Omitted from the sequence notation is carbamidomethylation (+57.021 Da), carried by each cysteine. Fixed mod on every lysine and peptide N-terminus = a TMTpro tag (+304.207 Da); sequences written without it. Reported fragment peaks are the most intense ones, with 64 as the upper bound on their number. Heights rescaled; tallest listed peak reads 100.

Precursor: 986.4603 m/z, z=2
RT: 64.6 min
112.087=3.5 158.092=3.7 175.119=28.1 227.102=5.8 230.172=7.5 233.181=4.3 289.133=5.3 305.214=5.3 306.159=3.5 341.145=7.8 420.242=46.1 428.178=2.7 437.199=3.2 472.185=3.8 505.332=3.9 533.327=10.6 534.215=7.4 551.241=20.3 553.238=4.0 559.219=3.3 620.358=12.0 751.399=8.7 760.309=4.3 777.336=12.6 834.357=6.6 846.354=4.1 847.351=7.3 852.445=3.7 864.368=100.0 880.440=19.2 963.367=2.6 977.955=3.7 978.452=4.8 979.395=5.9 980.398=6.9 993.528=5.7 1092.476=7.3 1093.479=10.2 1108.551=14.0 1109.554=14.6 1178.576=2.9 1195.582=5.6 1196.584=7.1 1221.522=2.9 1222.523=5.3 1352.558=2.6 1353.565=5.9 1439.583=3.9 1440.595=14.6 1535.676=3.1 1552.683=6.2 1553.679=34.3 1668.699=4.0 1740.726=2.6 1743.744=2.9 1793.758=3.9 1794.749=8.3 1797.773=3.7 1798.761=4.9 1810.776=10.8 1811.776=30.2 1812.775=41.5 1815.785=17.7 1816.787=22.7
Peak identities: 175.119 (y1), 306.159 (y2), 437.199 (y3), 551.241 (y4), 777.336 (y6), 864.368 (y7), 979.395 (y8), 1092.476 (y9), 1221.522 (y10), 1352.558 (y11), 1439.583 (y12), 1552.683 (y13), 420.242 (b1), 533.327 (b2), 620.358 (b3), 751.399 (b4), 880.440 (b5), 993.528 (b6), 1108.551 (b7), 1195.582 (b8), 158.092 (y1-NH3), 289.133 (y2-NH3), 534.215 (y4-NH3), 760.309 (y6-NH3), 846.354 (y7-H2O), 847.351 (y7-NH3), 505.332 (a2), 852.445 (a5), 977.955 (precursor-NH3 2+), 227.102 (internal-PE), 341.145 (internal-PEN), 428.178 (internal-SPEN), 472.185 (internal-PENM), 112.087 (R-NH3 immonium), 305.214 (whole tag), 978.452 (precursor-NH3 2+ 13C), 980.398 (y8 13C), 1109.554 (b7 13C), 1196.584 (b8 13C)
Possible peptides:
#1 DISMEIDSPENMMR, probability 99%
Mods: only the fixed ones | Molecular formula: C74[13C]7H135N19[15N]2O29S3 | Calculated mass: 1970.9072 Da | Precursor mass error: -0.6 ppm | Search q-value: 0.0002 | Organism: Homo sapiens | Precursor neutral mass: 1970.906 Da | Order taken from the database: P9-E10

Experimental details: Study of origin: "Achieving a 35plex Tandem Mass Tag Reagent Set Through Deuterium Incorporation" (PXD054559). Sample species: Homo sapiens. The sample: material: cells. Proteolysis: trypsin. Fragmentation used: HCD.